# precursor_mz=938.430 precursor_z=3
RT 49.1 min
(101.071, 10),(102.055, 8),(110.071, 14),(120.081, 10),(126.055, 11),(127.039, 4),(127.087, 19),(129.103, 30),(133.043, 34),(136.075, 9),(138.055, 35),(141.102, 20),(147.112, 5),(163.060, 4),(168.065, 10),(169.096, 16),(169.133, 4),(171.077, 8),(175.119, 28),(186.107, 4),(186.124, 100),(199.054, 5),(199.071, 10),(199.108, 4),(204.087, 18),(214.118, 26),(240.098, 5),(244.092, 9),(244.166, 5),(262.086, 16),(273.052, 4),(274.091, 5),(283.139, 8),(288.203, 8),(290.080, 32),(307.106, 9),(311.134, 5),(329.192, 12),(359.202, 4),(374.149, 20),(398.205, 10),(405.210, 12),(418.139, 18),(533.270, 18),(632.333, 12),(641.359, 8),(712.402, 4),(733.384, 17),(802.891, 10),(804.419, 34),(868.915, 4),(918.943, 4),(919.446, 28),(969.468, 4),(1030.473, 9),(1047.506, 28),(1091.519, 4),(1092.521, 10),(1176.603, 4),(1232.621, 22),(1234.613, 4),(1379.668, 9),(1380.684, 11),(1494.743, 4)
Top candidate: NVC[Carbamidomethyl]EQGTSTVDQNFGKQDATVQTER as its M+1 isotope
ID confidence: 50%
Competing matches: NVC[Carbamidomethyl]EQGTSTVDQN[Deamidated]FGKQDATVQTER, probability 15%; NVC[Carbamidomethyl]EQGTSTVDQ[Deamidated]NFGKQDATVQTER, probability 15%; NVC[Carbamidomethyl]EQ[Deamidated]GTSTVDQNFGKQDATVQTER, probability 5%
Protein: TP53-binding protein 1 (TP53BP1, Q12888); Taxon: Homo sapiens; Neutral mass: 2812.268 Da (M+1 peak)
Fragment assignments under the best match:
186.12: a2
804.42: y7
133.04: immonium C(cam)
290.08: C[Carbamidomethyl]E internal
175.12: y1
919.45: y8
1047.51: y9
214.12: b2
1232.62: y11
374.15: b3
533.27: y4
418.14: C[Carbamidomethyl]EQ internal
733.38: y6
262.09: C[Carbamidomethyl]E-CO internal
632.33: y5
405.21: y3
802.89: y14-NH3^2+
101.07: immonium Q
120.08: immonium F
244.09: DQ internal
1030.47: y9-NH3
102.06: immonium E
1091.52: y20^2+
868.92: y15^2+

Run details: The sample was prepared from Homo sapiens. Systematic proteome study of the inflammatory response of primary human endothelial cells and fibroblasts stimulated with interleukin 1-beta, with cells fractionated into secreted, cytoplasmic and nuclear proteins. This dataset holds the cytoplasmic fraction of stimulated umbilical vein endothelial cells only; unstimulated controls are in a separate dataset. Recorded for this sample: strain: HUVEC (primary human umbilical vein endothelial cells); material: endothelial cells; treatment: interleukin 1-beta; extract: cytoplasmic fraction; method: Q Exactive, data-dependent acquisition, label-free. Cleavage enzyme: trypsin. The fragmentation method was HCD.